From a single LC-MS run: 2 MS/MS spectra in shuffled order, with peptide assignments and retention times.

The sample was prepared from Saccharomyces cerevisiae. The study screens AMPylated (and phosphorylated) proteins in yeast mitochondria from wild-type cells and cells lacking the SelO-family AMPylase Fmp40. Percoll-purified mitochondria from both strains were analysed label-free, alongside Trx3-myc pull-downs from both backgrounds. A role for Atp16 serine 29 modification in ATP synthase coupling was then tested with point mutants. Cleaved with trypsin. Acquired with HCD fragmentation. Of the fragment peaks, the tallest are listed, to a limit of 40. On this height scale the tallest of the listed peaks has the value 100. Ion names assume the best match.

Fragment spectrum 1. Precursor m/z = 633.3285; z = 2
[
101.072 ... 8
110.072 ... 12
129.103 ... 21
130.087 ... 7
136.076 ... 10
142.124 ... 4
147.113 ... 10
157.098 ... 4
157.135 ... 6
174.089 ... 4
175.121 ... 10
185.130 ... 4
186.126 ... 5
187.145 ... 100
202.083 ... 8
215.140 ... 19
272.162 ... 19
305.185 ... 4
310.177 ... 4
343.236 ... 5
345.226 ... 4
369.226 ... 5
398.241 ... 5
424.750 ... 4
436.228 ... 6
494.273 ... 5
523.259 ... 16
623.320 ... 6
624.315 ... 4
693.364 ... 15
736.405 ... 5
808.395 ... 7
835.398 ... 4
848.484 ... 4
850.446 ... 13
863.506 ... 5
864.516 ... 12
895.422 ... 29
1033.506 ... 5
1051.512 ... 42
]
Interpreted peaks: 187.145 -> a2, 1051.512 -> y11, 895.422 -> y9, 129.103 -> y1-H2O, 272.162 -> b3, 215.140 -> b2, 523.259 -> y5, 693.364 -> y7, 147.113 -> y1, 130.087 -> y1-NH3, 808.395 -> y8, 436.228 -> y4, 1033.506 -> y11-H2O, 305.185 -> y3, 624.315 -> precursor-H2O^2+, 157.098 -> int(GV)
Best hit: TIGVSDGISMGTK [confident, 99%]
Recorded at 34.4 min

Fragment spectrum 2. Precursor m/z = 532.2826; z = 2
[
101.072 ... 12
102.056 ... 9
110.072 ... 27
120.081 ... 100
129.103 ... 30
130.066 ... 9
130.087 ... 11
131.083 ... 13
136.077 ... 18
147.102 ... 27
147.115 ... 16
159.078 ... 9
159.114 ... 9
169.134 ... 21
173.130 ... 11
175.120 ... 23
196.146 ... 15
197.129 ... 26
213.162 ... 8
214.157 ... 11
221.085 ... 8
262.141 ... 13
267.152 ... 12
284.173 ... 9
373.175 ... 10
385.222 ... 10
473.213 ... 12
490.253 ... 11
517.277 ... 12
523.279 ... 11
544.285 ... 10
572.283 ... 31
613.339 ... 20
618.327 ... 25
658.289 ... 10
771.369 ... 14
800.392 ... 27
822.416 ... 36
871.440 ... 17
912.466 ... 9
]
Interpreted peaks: 120.081 -> immonium F, 822.416 -> y7, 618.327 -> y5, 175.120 -> y1, 871.440 -> b8-H2O, 517.277 -> y4, 101.072 -> a1, 214.157 -> a2, 523.279 -> precursor-H2O^2+
Best hit: QLGFTLNDR [confident, 98%]
Recorded at 42.9 min